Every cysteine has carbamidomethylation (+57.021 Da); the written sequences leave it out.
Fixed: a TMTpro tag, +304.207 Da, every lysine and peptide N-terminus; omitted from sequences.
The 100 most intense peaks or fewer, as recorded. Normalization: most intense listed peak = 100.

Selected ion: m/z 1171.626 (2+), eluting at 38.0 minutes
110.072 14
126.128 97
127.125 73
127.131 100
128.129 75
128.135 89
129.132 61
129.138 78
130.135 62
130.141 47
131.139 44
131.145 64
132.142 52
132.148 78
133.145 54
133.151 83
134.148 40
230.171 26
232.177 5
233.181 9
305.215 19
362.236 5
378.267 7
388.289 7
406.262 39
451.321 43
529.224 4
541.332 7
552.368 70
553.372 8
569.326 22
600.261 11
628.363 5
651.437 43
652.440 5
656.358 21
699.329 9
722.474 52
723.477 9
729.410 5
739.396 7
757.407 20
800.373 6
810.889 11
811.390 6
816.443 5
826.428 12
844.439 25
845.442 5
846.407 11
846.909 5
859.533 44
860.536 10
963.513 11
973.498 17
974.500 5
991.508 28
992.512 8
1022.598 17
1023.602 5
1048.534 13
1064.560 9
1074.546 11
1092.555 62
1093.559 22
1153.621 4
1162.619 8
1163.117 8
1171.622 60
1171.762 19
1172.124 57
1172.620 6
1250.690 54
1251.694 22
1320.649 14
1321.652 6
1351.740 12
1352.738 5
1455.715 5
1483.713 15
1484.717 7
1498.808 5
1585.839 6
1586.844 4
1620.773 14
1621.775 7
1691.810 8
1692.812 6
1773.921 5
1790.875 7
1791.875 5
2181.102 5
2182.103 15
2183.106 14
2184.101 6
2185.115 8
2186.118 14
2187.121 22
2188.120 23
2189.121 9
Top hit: TYSTSFTPMYHAVTK
Certainty: 99%
Modifications: only the fixed ones
Chemical formula: C95[13C]14H166N20[15N]4O30S
Backbone bonds with an ion: 13 of 14
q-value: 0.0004
Organism: Homo sapiens
Peak identities:
mz,ion
451.321,y1
552.368,y2
651.437,y3
722.474,y4
859.533,y5
1022.598,y6
1250.690,y8
1351.740,y9
1498.808,y10
1585.839,y11
1773.921,y13
406.262,b1
569.326,b2
656.358,b3
757.407,b4
844.439,b5
991.508,b6
1092.555,b7
1320.649,b9
1483.713,b10
1620.773,b11
810.889,b11++
1691.810,b12
846.407,b12++
1790.875,b13
739.396,b4-H2O
826.428,b5-H2O
973.498,b6-H2O
1074.546,b7-H2O
378.267,a1
541.332,a2
628.363,a3
729.410,a4
816.443,a5
963.513,a6
1064.560,a7
1455.715,a10
1162.619,precursor-H2O++
1171.622,precursor++
529.224,internal PMYH
600.261,internal PMYHA
699.329,internal PMYHAV
110.072,H immonium
305.215,intact tag
126.128,reporter
127.125,reporter
127.131,reporter
128.129,reporter
128.135,reporter
129.132,reporter
129.138,reporter
130.135,reporter
130.141,reporter
131.139,reporter
131.145,reporter
132.142,reporter
132.148,reporter
133.145,reporter
133.151,reporter
134.148,reporter
553.372,y2 13C
652.440,y3 13C
723.477,y4 13C
811.390,b11++ 13C
845.442,b5 13C
846.909,b12++ 13C
860.536,y5 13C
974.500,b6-H2O 13C
992.512,b6 13C
1023.602,y6 13C
1093.559,b7 13C
1163.117,precursor-H2O++ 13C
1172.124,precursor++ 13C
1172.620,precursor++ 13C2
1251.694,y8 13C
1321.652,b9 13C
1352.738,y9 13C
1484.717,b10 13C
1586.844,y11 13C
1621.775,b11 13C
1692.812,b12 13C
1791.875,b13 13C

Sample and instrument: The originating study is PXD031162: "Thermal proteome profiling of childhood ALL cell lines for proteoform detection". Biological source: Homo sapiens. The sample: material: cells; health: childhood B cell precursor acute lymphoblastic leukemia; extract: soluble protein after heat treatment; fraction: 56. Cleavage enzyme: trypsin. Fragmentation: HCD; instrument: Q Exactive HF.